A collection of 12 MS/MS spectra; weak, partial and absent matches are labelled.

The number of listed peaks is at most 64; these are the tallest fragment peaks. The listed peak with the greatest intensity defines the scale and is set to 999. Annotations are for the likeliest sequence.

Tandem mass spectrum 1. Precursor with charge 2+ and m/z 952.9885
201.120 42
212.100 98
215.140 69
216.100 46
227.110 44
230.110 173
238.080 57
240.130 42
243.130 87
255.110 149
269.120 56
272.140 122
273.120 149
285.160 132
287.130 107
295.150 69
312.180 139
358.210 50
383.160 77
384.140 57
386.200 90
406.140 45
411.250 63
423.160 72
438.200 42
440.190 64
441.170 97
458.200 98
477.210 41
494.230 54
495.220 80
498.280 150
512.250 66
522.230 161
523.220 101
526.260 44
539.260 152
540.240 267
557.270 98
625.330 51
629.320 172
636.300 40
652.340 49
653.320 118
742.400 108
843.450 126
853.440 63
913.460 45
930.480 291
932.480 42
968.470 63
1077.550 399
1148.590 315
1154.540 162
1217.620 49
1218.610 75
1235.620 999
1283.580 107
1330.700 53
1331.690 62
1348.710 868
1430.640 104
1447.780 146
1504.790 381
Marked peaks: 312.180: y2 +HR | 411.250: y3 +V | 498.280: y4 +S | 629.320: y5 +M | 742.400: y6 +I | 843.450: y7 +T | 930.480: y8 +S | 1077.550: y9 +F | 1148.590: y10 +A | 1235.620: y11 +S | 1348.710: y12 +I | 1447.780: y13 +V | 1504.790: y14 +G | 273.120: b3 +GNT | 458.200: b5 +QG | 557.270: b6 +V | 295.150: y2-NH3 | 913.460: y8-NH3 | 1217.620: y11-H2O | 1218.610: y11-NH3 | 1330.700: y12-H2O | 1331.690: y12-NH3 | 255.110: b3-H2O | 440.190: b5-H2O | 441.170: b5-NH3 | 539.260: b6-H2O | 540.240: b6-NH3 | 652.340: b7-H2O | 653.320: b7-NH3 | 215.140: TI internal | 216.100: NT internal
Best candidate: GNTQGVISAFSTIMSVHR
Est. probability: 0.99
Close rivals: none
Cleavages seen: 14 of 17
Order not fixed by the main ion series: G1-T3, H17-R18

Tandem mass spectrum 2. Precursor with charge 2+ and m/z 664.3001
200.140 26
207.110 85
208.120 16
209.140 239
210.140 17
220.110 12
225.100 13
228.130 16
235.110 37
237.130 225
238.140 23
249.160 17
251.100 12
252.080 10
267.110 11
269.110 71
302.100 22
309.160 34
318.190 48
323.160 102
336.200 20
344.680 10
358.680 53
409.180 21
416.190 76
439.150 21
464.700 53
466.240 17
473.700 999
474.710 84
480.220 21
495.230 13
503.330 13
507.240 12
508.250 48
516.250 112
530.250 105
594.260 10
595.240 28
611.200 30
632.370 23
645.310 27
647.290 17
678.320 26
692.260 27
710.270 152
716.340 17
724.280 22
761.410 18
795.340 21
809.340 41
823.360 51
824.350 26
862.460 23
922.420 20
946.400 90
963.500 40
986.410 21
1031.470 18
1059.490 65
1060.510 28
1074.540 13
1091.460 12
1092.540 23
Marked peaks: 269.110: y2 +YS | 1091.460: y10 | 237.130: b2 +HV | 336.200: b3 +V | 508.250: b5 +GD | 645.310: b6 +H | 323.160: b6^2+ | 716.340: b7 +A | 358.680: b7^2+ | 416.190: b8^2+ +D | 946.400: b9 +D | 473.700: b9^2+ | 1059.490: b10 +L | 530.250: b10^2+ | 251.100: y2-H2O | 318.190: b3-H2O | 464.700: b9-H2O^2+ | 209.140: a2 | 302.100: ADD internal | 409.180: VGDH internal
Best candidate: HVVGDHADDLYS
Est. probability: 0.99
Close rivals: none
Cleavages seen: 8 of 11
Organism: Rattus norvegicus
Order not fixed by the main ion series: H1-V2, G4-D5, Y11-S12

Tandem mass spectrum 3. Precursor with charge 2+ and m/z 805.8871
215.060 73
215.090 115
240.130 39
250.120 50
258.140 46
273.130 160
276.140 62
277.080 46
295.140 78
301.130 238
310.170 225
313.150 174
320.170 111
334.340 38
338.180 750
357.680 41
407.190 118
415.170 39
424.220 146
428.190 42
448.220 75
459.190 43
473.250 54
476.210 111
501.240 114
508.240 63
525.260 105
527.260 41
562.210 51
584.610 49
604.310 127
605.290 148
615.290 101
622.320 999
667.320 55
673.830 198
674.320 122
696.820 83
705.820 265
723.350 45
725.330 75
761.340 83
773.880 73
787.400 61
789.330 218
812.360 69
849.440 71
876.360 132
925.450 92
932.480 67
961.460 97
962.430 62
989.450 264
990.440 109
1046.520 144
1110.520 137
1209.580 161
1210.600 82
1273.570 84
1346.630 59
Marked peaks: 310.170: y2 +YK | 424.220: y3 +N | 525.260: y4 +T | 622.320: y5 +P | 849.440: y8 +GGI | 1110.520: y10 +NM[Oxidation] | 1273.570: y11 +Y | 705.820: y12^2+ +H | 338.180: b3 +TVH | 501.240: b4 +Y | 615.290: b5 +N | 876.360: b8 +M[Oxidation]GG | 989.450: b9 +I | 407.190: y3-NH3 | 508.240: y4-NH3 | 604.310: y5-H2O | 605.290: y5-NH3 | 932.480: y9-CH4SO | 1046.520: y10-CH4SO | 1209.580: y11-CH4SO | 1346.630: y12-CH4SO | 696.820: y12-H2O^2+ | 320.170: b3-H2O | 812.360: b8-CH4SO | 925.450: b9-CH4SO | 473.250: a4 | 773.880: parent-CH4SO^2+ | 273.130: HY-CO internal | 295.140: PTN-H2O internal | 301.130: HY internal | 313.150: PTN internal | 415.170: HYN internal | 476.210: PTNY internal
Best candidate: TVHYNM[Oxidation]GGIPTNYK
Est. probability: 0.99
Close rivals: none
Cleavages seen: 10 of 13
Organism: Rattus norvegicus
Order not fixed by the main ion series: T1-V2, Y13-K14

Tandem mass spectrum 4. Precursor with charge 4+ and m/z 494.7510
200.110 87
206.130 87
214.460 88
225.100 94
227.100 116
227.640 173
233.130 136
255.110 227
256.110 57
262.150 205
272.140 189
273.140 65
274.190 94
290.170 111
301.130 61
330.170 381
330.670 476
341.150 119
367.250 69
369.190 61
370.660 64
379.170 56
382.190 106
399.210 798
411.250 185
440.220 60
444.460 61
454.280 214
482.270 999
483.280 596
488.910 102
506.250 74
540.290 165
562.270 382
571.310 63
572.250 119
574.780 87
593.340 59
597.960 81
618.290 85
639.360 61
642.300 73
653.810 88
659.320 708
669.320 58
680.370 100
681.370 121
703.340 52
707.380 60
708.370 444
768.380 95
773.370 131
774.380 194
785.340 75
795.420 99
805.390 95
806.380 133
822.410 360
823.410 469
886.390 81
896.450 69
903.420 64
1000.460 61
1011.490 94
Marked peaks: 274.190: y2 +VR | 411.250: y3 +H | 206.130: y3^2+ | 540.290: y4 +E | 639.360: y5 +V | 896.450: y7 +QE | 1011.490: y8 +D | 506.250: y8^2+ | 574.780: y9^2+ +H | 618.290: y10^2+ +S | 653.810: y11^2+ +A | 703.340: y12^2+ +V | 597.960: y15^3+ +KEE | 571.310: b5 | 669.320: b12^2+ | 440.220: y7-NH3^2+ | 774.380: b14-H2O^2+
Best candidate: ALKEEVASHDQEVEHVR
Est. probability: 0.90
Close rivals: none
Cleavages seen: 11 of 16
Order not fixed by the main ion series: A1-L2, K3-E5, Q11-E12, V16-R17

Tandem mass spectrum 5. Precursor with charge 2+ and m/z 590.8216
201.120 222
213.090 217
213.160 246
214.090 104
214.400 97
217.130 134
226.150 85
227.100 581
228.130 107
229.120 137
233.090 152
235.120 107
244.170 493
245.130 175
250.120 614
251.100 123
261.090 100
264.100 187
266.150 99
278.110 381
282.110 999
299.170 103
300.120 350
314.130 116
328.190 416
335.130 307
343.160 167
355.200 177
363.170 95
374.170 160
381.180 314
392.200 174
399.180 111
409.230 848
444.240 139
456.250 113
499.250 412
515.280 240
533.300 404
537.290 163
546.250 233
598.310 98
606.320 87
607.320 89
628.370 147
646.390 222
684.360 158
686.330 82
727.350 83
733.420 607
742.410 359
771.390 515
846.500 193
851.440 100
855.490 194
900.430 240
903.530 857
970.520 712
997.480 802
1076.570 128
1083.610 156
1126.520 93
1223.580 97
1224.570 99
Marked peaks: 533.300: y5 | 646.390: y6 +L | 733.420: y7 +S | 846.500: y8 +L | 903.530: y9 +G | 278.110: b2 +NY | 335.130: b3 +G | 628.370: y6-H2O | 261.090: b2-NH3 | 250.120: a2
Best candidate: NYGLSLGLTSR
Est. probability: 0.99
Close rivals: none
Cleavages seen: 5 of 10
Organism: Rattus norvegicus
Order not fixed by the main ion series: N1-Y2, G7-R11

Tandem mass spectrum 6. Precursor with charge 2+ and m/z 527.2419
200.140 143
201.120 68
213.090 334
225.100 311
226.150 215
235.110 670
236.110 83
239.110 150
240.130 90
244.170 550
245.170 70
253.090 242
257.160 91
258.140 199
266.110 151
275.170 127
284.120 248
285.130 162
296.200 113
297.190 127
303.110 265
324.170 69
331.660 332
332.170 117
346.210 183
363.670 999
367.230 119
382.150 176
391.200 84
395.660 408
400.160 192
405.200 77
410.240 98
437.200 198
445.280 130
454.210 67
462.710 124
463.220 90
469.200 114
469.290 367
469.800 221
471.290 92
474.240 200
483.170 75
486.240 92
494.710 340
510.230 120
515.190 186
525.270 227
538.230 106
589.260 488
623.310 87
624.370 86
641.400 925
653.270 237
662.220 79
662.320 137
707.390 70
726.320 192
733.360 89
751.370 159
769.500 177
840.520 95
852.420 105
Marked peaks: 303.110: y2 +HM[Oxidation] | 225.100: b2 +HS | 324.170: b3 +V | 510.230: b5 +GE | 623.310: b6 +L | 751.370: b7 +Q | 852.420: y8-CH4SO | 733.360: b7-H2O
Best candidate: HSVGELQHM[Oxidation]
Est. probability: 0.50
Close rivals: none

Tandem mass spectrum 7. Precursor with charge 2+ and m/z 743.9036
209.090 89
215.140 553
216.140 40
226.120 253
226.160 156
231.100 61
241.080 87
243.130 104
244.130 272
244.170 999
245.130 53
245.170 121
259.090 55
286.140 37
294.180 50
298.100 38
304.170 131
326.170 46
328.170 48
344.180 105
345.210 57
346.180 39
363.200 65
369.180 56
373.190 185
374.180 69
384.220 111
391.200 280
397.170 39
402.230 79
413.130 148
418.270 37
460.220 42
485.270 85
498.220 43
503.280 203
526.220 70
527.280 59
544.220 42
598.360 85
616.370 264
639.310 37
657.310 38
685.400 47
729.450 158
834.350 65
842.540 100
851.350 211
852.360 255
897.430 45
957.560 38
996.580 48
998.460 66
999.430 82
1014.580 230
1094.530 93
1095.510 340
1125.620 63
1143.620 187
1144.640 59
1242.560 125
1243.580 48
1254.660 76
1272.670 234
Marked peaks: 244.170: y2 +PK | 345.210: y3 +T | 402.230: y4 +G | 503.280: y5 +T | 616.370: y6 +L | 729.450: y7 +I | 842.540: y8 +L | 957.560: y9 +D | 1014.580: y10 +G | 1143.620: y11 +E | 1272.670: y12 +E | 215.140: b2 +TL | 344.180: b3 +E | 384.220: y4-H2O | 485.270: y5-H2O | 598.360: y6-H2O | 996.580: y10-H2O | 1125.620: y11-H2O | 1254.660: y12-H2O | 326.170: b3-H2O | 241.080: EE-H2O internal | 259.090: EE internal | 286.140: GDL internal
Best candidate: TLEEGDLILTGTPK
Est. probability: 0.99
Close rivals: none
Cleavages seen: 11 of 13
Organism: Rattus norvegicus
Order not fixed by the main ion series: T1-L2, P13-K14

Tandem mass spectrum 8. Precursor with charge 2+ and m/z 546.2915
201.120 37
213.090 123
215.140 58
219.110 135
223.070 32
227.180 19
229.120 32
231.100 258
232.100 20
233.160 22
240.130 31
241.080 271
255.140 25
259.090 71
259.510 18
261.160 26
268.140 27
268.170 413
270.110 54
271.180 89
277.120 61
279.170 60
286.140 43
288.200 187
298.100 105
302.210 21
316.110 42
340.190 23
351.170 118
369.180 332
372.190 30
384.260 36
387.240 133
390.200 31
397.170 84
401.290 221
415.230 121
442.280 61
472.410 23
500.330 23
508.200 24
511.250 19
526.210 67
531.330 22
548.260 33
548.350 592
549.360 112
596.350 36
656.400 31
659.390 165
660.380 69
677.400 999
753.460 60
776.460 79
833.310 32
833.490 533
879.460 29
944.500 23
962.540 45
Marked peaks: 288.200: y2 +LR | 401.290: y3 +L | 548.350: y4 +F | 677.400: y5 +E | 776.460: y6 +V | 833.490: y7 +G | 962.540: y8 +E | 259.090: b2 +EE | 316.110: b3 +G | 271.180: y2-NH3 | 384.260: y3-NH3 | 531.330: y4-NH3 | 659.390: y5-H2O | 660.380: y5-NH3 | 944.500: y8-H2O | 241.080: b2-H2O | 298.100: b3-H2O | 397.170: b4-H2O | 526.210: b5-H2O | 231.100: a2 | 261.160: FL internal | 286.140: EGV internal | 372.190: EFL-H2O internal | 390.200: EFL internal
Best candidate: EEGVEFLLR
Est. probability: 0.99
Close rivals: none
Cleavages seen: 7 of 8
Organism: Rattus norvegicus
Order not fixed by the main ion series: L8-R9

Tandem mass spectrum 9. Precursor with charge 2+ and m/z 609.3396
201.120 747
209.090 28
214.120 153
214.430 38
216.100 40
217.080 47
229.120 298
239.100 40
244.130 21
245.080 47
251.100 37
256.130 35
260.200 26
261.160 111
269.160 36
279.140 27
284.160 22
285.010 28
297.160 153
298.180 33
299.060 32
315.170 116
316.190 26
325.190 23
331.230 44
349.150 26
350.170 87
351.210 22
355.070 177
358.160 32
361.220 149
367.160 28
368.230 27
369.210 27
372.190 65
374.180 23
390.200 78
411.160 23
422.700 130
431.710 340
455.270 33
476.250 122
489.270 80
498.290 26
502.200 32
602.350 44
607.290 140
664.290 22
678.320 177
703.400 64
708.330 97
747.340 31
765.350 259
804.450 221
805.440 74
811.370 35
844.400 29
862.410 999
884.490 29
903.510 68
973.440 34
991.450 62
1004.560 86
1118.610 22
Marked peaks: 261.160: y2 +NK | 390.200: y3 +E | 489.270: y4 +V | 602.350: y5 +L | 703.400: y6 +T | 804.450: y7 +T | 903.510: y8 +V | 1004.560: y9 +T | 1118.610: y10 +N | 214.120: b2 +VN | 315.170: b3 +T | 244.130: y2-NH3 | 372.190: y3-H2O | 297.160: b3-H2O | 298.180: TTL-H2O internal | 316.190: TTL internal
Best candidate: VNTVTTLVENK
Est. probability: 0.99
Close rivals: none
Cleavages seen: 9 of 10
Order not fixed by the main ion series: N10-K11

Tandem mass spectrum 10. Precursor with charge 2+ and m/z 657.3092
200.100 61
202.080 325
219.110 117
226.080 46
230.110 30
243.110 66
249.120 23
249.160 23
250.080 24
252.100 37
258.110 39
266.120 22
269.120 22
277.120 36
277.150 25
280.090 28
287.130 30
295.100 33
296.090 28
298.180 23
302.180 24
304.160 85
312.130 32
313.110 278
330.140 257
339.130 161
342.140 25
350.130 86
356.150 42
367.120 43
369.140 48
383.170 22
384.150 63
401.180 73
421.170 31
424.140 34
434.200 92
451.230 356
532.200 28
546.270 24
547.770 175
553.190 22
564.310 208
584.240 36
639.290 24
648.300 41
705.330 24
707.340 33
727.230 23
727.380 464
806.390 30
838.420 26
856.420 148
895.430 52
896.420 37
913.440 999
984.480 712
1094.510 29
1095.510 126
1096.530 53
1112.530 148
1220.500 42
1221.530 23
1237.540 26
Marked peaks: 304.160: y2 +ER | 451.230: y3 +F | 564.310: y4 +I | 727.380: y5 +Y | 856.420: y6 +E | 913.440: y7 +G | 984.480: y8 +A | 1112.530: y9 +Q | 202.080: b2 +SN | 330.140: b3 +Q | 401.180: b4 +A | 287.130: y2-NH3 | 434.200: y3-NH3 | 838.420: y6-H2O | 895.430: y7-H2O | 896.420: y7-NH3 | 1094.510: y9-H2O | 1095.510: y9-NH3 | 547.770: y9-H2O^2+ | 312.130: b3-H2O | 313.110: b3-NH3 | 383.170: b4-H2O | 384.150: b4-NH3 | 648.300: parent-H2O^2+ | 243.110: NQ internal | 258.110: AGE internal | 277.120: FE internal | 421.170: AGEY internal
Best candidate: SNQAGEYIFER
Est. probability: 0.99
Close rivals: none
Cleavages seen: 8 of 10
Organism: Rattus norvegicus
Order not fixed by the main ion series: S1-N2, E10-R11

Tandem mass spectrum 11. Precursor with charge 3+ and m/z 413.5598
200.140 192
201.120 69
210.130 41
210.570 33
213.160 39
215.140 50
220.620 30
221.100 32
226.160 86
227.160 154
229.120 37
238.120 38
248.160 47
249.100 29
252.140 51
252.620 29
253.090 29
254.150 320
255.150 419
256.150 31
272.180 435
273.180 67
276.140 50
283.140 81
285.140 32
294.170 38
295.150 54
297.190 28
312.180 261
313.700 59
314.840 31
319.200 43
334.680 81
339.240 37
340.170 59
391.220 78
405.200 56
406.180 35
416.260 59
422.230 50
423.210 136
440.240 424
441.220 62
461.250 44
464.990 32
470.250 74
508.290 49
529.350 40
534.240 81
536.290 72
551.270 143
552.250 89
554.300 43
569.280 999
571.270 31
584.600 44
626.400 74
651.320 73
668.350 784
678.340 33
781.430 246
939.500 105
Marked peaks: 312.180: y2 +HR | 440.240: y3 +Q | 220.620: y3^2+ | 569.280: y4 +E | 285.140: y4^2+ | 668.350: y5 +V | 334.680: y5^2+ | 781.430: y6 +L | 391.220: y6^2+ | 939.500: y8 +GT | 470.250: y8^2+ | 294.170: y2-H2O | 295.150: y2-NH3 | 422.230: y3-H2O | 423.210: y3-NH3 | 551.270: y4-H2O | 552.250: y4-NH3 | 276.140: y4-H2O^2+ | 651.320: y5-NH3 | 461.250: y8-H2O^2+ | 272.180: a2 | 213.160: LV internal | 215.140: TL internal | 229.120: VE internal
Best candidate: WIGTLVEQHR
Est. probability: 0.99
Close rivals: none
Cleavages seen: 6 of 9
Order not fixed by the main ion series: W1-I2, G3-T4, H9-R10

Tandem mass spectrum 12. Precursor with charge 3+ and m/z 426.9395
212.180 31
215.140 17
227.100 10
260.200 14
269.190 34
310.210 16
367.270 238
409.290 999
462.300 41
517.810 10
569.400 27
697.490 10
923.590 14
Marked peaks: 260.200: y2 +LK | 569.400: y5 +PIV | 697.490: y6 +K | 923.590: y8 +PE | 462.300: y8^2+ | 517.810: y9-H2O^2+
Best candidate: ILEPEKPIVLK
Est. probability: 0.90
Close rivals: none
Cleavages seen: 4 of 10
Organism: Rattus norvegicus
Order not fixed by the main ion series: I1-E3, P4-E5, P7-V9, L10-K11

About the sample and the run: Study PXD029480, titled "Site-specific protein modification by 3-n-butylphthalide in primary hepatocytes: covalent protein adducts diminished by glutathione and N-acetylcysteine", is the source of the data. In terms of species, the sample is from Rattus norvegicus. Primary rat hepatocyte proteins digested and analysed by LC-MS/MS on a Q Exactive HF-X to identify 3-OH-NBP-modified Cys, Lys and Ser sites. Proteolysis was carried out with trypsin. Source instrument: Q Exactive HF-X.